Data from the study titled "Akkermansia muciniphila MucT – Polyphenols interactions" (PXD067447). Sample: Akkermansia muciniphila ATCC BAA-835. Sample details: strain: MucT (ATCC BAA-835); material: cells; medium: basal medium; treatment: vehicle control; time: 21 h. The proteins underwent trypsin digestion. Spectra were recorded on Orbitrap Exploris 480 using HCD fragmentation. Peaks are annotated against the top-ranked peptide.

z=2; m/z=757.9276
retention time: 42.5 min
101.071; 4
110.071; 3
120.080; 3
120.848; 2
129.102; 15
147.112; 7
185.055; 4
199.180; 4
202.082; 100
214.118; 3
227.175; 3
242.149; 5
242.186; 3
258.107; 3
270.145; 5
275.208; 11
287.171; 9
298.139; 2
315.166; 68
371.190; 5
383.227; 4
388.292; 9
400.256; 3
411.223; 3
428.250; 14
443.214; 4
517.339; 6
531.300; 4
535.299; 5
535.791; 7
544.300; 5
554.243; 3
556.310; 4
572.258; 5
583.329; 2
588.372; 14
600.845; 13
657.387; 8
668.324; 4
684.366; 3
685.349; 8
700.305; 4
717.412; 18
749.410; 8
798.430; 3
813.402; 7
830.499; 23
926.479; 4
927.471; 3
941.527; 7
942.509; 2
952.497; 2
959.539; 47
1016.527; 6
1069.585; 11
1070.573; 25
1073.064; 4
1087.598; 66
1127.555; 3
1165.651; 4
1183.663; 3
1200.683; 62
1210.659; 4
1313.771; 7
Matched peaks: y1+ (147.112); y2+ (275.208); y3+ (388.292); y4+ (517.339); y5+ (588.372); y6+ (717.412); y7+ (830.499); y8+ (959.539); y9+ (1087.598); y9++ (544.300); y10+ (1200.683); y10++ (600.845); y11+ (1313.771); y11++ (657.387); b2+ (202.082); b3+ (315.166); b4+ (428.250); b5+ (556.310); b6+ (685.349); b7+ (798.430); b8+ (927.471); b10+ (1127.555); y1-H2O+ (129.102); y8-H2O+ (941.527); y8-NH3+ (942.509); y9-H2O+ (1069.585); y9-NH3+ (1070.573); y9-H2O++ (535.299); y9-NH3++ (535.791); y10-NH3+ (1183.663); b2-NH3+ (185.055); b3-NH3+ (298.139); b4-NH3+ (411.223); b6-NH3+ (668.324); a3+ (287.171); a4+ (400.256); prec-NH3++ (749.410); internal-IL-CO (199.180); internal-IL (227.175); internal-LQ (242.149); internal-IK (242.186); internal-QE (258.107); internal-LQE (371.190); internal-ELEA (443.214); imm. Q (101.071)
Potential peptides: {"SNILQELEAEIKK": 0.99}
Mods: none
Chemical formula: C66H115N17O23
Calculated monoisotopic mass: 1513.8352 Da
Share of listed intensity explained: 90%
Bond coverage: 11 of 12
Protein match: ATP synthase subunit alpha (atpA, B2UNX6)
Organism: Akkermansia muciniphila
Precursor neutral mass: 1513.841 Da
Order not fixed by the main ion series: S1-N2